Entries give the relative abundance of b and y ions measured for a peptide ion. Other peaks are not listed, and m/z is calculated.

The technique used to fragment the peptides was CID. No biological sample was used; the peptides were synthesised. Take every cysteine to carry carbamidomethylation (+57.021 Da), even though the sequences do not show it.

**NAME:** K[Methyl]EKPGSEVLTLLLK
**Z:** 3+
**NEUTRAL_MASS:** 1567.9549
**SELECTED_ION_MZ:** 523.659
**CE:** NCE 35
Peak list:
700.497 (int. 100) y6+ | 435.240 (int. 82) b8++ | 598.848 (int. 72) b11++ | 587.413 (int. 69) y5+ | 655.390 (int. 67) b12++
385.706 (int. 41) b7++ | 491.782 (int. 40) b9++ | 799.565 (int. 39) y7+ | 641.362 (int. 34) b6+ | 554.330 (int. 32) b5+
486.365 (int. 30) y4+ | 711.932 (int. 28) b13++ | 542.306 (int. 23) b10++ | 497.308 (int. 21) b4+ | 260.197 (int. 18) y2+
272.160 (int. 16) b2+ | 770.404 (int. 16) b7+ | 400.255 (int. 14) b3+ | 585.361 (int. 14) y11++ | 649.408 (int. 13) y12++
713.929 (int. 13) y13++ | 373.281 (int. 12) y3+ | 869.473 (int. 11) b8+ | 277.668 (int. 8) b5++ | 928.608 (int. 7) y8+
243.686 (int. 6) y4++ | 464.808 (int. 5) y8++ | 536.834 (int. 5) y10++ | 982.557 (int. 5) b9+ | 187.144 (int. 4) y3++
321.184 (int. 4) b6++ | 350.752 (int. 4) y6++ | 249.158 (int. 3) b4++ | 1015.640 (int. 3) y9+ | 1169.714 (int. 3) y11+
200.631 (int. 2) b3++ | 1196.688 (int. 2) b11+ | 1309.773 (int. 2) b12+ | 1072.661 (int. 1) y10+ | 1083.604 (int. 1) b10+
END

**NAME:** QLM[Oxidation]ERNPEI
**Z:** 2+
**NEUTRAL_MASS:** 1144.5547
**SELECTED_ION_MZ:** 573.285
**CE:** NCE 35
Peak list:
507.737 (int. 100) b8++ | 358.197 (int. 27) y3+ | 788.372 (int. 18) b6+ | 509.255 (int. 10) y8++ | 904.419 (int. 10) y7+
472.240 (int. 8) y4+ | 242.150 (int. 6) b2+ | 628.341 (int. 6) y5+ | 757.384 (int. 6) y6+ | 337.668 (int. 4) b5++
389.185 (int. 4) b3+ | 443.216 (int. 4) b7++ | 452.713 (int. 4) y7++ | 674.329 (int. 4) b5+
END

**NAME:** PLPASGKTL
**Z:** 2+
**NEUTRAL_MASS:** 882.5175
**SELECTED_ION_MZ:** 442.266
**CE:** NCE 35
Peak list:
673.388 (int. 100) y7+ | 337.198 (int. 49) y7++ | 211.144 (int. 36) b2+ | 376.719 (int. 4) b8++ | 651.382 (int. 3) b7+
233.150 (int. 2) y2+ | 393.740 (int. 2) y8++ | 418.266 (int. 2) y4+ | 505.298 (int. 2) y5+ | 752.430 (int. 2) b8+
379.234 (int. 1) b4+ | 466.266 (int. 1) b5+
END

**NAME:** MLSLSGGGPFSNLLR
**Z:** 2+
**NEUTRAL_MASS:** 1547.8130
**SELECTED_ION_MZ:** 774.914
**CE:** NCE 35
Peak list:
1017.548 (int. 100) y10+ | 1104.580 (int. 77) y11+ | 846.483 (int. 43) y7+ | 652.852 (int. 37) y13++ | 903.505 (int. 34) y8+
960.526 (int. 34) y9+ | 1304.696 (int. 29) y13+ | 602.362 (int. 23) y5+ | 609.336 (int. 17) y12++ | 709.394 (int. 17) y14++
515.330 (int. 15) y4+ | 646.323 (int. 15) b7+ | 703.344 (int. 15) b8+ | 552.793 (int. 14) y11++ | 401.287 (int. 12) y3+
332.164 (int. 11) b3+ | 589.301 (int. 11) b6+ | 532.280 (int. 9) b5+ | 749.430 (int. 9) y6+ | 947.466 (int. 9) b10+
1217.664 (int. 9) y12+ | 1374.709 (int. 9) b14+ | 288.203 (int. 6) y2+ | 445.248 (int. 6) b4+ | 1148.541 (int. 6) b12+
245.132 (int. 5) b2+ | 480.767 (int. 5) y9++ | 800.397 (int. 5) b9+ | 1034.498 (int. 5) b11+ | 423.745 (int. 3) y7++
509.277 (int. 3) y10++ | 1261.625 (int. 3) b13+ | 452.256 (int. 2) y8++
END

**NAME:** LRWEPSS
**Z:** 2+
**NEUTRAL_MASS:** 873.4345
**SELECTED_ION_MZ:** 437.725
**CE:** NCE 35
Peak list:
585.314 (int. 100) b4+ | 290.135 (int. 93) y3+ | 385.203 (int. 72) b6++ | 769.399 (int. 50) b6+ | 381.182 (int. 20) y6++
341.687 (int. 19) b5++ | 270.192 (int. 7) b2+ | 682.367 (int. 7) b5+ | 193.082 (int. 4) y2+ | 456.272 (int. 4) b3+
605.257 (int. 4) y5+ | 761.358 (int. 4) y6+
END

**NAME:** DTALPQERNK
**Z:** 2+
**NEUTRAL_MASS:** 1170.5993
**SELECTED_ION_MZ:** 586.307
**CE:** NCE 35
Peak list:
771.411 (int. 100) y6+ | 528.793 (int. 46) y9++ | 386.209 (int. 18) y6++ | 288.119 (int. 16) b3+ | 442.751 (int. 11) y7++
478.270 (int. 9) y8++ | 401.203 (int. 6) b4+ | 417.257 (int. 5) y3+ | 755.357 (int. 5) b7+ | 884.495 (int. 5) y7+
513.254 (int. 3) b9++ | 546.299 (int. 3) y4+ | 674.358 (int. 3) y5+ | 911.458 (int. 2) b8+ | 955.532 (int. 2) y8+
1025.501 (int. 2) b9+ | 217.082 (int. 1) b2+
END

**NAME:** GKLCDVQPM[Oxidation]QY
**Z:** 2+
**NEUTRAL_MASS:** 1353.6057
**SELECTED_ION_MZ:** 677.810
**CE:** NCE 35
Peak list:
554.228 (int. 100) y4+ | 801.392 (int. 88) b7+ | 587.273 (int. 21) b10++ | 1045.480 (int. 8) b9+ | 574.265 (int. 6) b5+
457.175 (int. 5) y3+ | 459.238 (int. 5) b4+ | 310.140 (int. 4) y2+ | 682.286 (int. 4) y5+ | 523.244 (int. 3) b9++
896.382 (int. 3) y7+ | 1169.497 (int. 3) y9+ | 781.355 (int. 2) y6+ | 898.445 (int. 1) b8+ | 1056.412 (int. 1) y8+
1173.539 (int. 1) b10+
END

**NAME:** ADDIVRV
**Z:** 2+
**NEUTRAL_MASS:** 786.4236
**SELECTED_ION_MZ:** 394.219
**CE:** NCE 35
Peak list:
373.256 (int. 100) y3+ | 601.367 (int. 78) y5+ | 187.071 (int. 29) b2+ | 302.098 (int. 29) b3+ | 274.187 (int. 26) y2+
415.182 (int. 26) b4+ | 486.340 (int. 24) y4+ | 670.352 (int. 22) b6+ | 335.680 (int. 19) b6++ | 514.251 (int. 10) b5+
716.394 (int. 4) y6+ | 118.086 (int. 3) y1+ | 301.187 (int. 3) y5++ | 358.701 (int. 1) y6++
END

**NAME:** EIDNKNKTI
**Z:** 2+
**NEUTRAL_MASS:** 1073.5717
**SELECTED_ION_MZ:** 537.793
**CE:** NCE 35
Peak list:
472.204 (int. 100) b4+ | 473.272 (int. 60) y8++ | 842.437 (int. 48) b7+ | 233.150 (int. 28) y2+ | 416.730 (int. 28) y7++
832.452 (int. 28) y7+ | 359.216 (int. 24) y6++ | 717.425 (int. 20) y6+ | 243.134 (int. 12) b2+ | 475.287 (int. 8) y4+
600.299 (int. 8) b5+ | 603.382 (int. 8) y5+ | 358.161 (int. 4) b3+ | 361.245 (int. 4) y3+
END